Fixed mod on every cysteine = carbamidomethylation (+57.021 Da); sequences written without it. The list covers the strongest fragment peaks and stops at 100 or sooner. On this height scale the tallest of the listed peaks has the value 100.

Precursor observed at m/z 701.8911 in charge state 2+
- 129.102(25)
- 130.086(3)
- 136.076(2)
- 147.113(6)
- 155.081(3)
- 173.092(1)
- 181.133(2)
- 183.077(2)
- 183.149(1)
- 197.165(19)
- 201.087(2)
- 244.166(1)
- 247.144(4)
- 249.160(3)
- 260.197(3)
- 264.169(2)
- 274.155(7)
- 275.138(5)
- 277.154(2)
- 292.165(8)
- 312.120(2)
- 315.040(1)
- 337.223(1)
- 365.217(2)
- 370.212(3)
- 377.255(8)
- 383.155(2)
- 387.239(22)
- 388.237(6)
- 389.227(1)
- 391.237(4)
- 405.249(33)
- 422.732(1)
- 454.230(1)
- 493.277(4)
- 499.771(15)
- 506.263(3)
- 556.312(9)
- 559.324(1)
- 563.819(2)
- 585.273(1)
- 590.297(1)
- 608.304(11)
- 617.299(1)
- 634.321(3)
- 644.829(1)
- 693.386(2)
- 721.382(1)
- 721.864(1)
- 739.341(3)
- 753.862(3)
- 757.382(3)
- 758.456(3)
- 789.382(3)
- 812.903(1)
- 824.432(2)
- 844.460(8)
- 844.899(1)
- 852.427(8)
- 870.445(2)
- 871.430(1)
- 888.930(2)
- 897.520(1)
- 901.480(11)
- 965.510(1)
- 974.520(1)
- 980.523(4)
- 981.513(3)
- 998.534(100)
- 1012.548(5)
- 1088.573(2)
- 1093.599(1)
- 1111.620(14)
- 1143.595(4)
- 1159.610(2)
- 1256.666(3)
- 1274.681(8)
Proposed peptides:
* KYLPGPLQDMLK	very high, 99%
Mods: none
Chemical formula: C65H107N15O17S
Theoretical neutral mass: 1401.7690 Da
Precursor mass error: -1.0 ppm
Cleavages seen: 10 of 11
From protein: Complexin-1 (CPLX1, O14810)
Residues: 122-133
Neutral mass: 1401.768 Da
Annotation: 998.534 -> y_9; 405.249 -> b_3; 129.102 -> y_1-H2O; 387.239 -> b_3-H2O; 499.771 -> y_9 2+; 1111.620 -> y_10; 901.480 -> y_8; 608.304 -> internal PGPLQD; 556.312 -> y_10 2+; 1274.681 -> y_11; 377.255 -> a_3; 844.460 -> y_7; 292.165 -> b_2; 274.155 -> b_2-H2O; 147.113 -> y_1; 275.138 -> b_2-NH3; 1012.548 -> b_9; 391.237 -> y_3; 493.277 -> internal PGPLQ; 980.523 -> y_9-H2O; 1143.595 -> b_10; 634.321 -> y_5; 260.197 -> y_2; 506.263 -> y_4; 1256.666 -> b_11; 155.081 -> internal PG; 130.086 -> y_1-NH3; 981.513 -> y_9-NH3; 249.160 -> internal YL-CO; 136.076 -> Imm-Y; 365.217 -> internal LPGP; 264.169 -> a_2; 277.154 -> internal YL; 559.324 -> b_5; 422.732 -> y_7 2+; 454.230 -> internal PLQD; 617.299 -> y_5-NH3; 1093.599 -> y_10-H2O; 897.520 -> b_8; 585.273 -> internal PLQDM

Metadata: The sample comes from Homo sapiens. Fragmented by HCD.